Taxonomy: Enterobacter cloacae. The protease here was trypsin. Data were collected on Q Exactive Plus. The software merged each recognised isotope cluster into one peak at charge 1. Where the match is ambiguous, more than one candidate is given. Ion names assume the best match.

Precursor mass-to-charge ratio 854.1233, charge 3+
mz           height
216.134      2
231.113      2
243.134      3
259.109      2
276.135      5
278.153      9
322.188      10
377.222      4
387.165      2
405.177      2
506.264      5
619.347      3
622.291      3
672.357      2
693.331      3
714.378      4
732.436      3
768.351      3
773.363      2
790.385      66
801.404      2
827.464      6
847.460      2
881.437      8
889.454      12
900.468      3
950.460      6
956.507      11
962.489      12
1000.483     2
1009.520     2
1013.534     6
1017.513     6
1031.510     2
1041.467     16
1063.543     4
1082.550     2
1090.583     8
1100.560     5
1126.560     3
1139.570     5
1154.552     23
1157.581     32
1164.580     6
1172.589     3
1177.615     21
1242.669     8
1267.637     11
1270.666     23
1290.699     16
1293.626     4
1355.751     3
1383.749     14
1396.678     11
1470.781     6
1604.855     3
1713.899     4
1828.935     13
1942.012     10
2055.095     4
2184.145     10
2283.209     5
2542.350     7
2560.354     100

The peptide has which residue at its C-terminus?
That is lysine (K).

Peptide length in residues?
The peptide has 23 residues.

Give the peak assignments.
* 278.15 = y2 +MK
* 377.22 = y3 +V
* 506.26 = y4 +E
* 619.35 = y5 +I
* 732.44 = y6 +I
* 847.46 = y7 +D
* 962.49 = y8 +D
* 1090.58 = y9 +K
* 1177.62 = y10 +S
* 1290.70 = y11 +L
* 1604.86 = y15
* 714.38 = b6
* 827.46 = b7 +I
* 956.51 = b8 +E
* 1013.53 = b9 +G
* 1100.56 = b10 +S
* 1157.58 = b11 +G
* 1270.67 = b12 +I
* 1383.75 = b13 +L
* 1470.78 = b14 +S
* 1713.90 = b16 +KD
* 1828.94 = b17 +D
* 1942.01 = b18 +I
* 2055.10 = b19 +I
* 2184.15 = b20 +E
* 2283.21 = b21 +V
* 1082.55 = b10-H2O
* 1139.57 = b11-H2O
* 1242.67 = a12
* 1355.75 = a13
* 2560.35 = precursor
* 216.13 = int. SK
* 243.13 = int. EI

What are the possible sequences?
* SLLRDEIEGSGILSKDDIIEVMK (0.99)

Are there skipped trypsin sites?
2, namely after R4 and K15.

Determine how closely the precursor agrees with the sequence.
The error is +0.6 ppm relative to the theoretical m/z of 854.1228.

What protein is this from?
DNA-directed RNA polymerase subunit beta (rpoB, A0A3R8YZ93), residues 408 to 430; number of other genes with the same peptide: 1.